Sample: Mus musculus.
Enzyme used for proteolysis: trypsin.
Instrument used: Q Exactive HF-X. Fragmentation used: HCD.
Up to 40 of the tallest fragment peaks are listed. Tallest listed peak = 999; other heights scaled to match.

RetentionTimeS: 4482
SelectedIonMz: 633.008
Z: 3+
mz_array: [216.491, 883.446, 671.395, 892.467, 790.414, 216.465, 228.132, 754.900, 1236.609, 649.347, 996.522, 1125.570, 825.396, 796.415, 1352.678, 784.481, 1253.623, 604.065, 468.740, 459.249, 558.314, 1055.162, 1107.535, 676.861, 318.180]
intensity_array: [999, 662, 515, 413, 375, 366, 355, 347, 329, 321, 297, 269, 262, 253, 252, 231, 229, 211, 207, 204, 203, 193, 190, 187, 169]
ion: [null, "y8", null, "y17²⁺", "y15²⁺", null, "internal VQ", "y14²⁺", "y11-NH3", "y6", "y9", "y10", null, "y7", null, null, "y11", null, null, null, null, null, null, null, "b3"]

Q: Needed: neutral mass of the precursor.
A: In daltons, 1896.002, from (m/z − 1.00728) × 3.

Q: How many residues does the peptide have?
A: 18 residues long.

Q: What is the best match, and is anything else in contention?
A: LGFAGVVQEISFGTTKDK, 0.99

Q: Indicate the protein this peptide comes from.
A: T-complex protein 1 subunit epsilon (Cct5, P80316), residues 353 to 370.

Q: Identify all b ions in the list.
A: b3.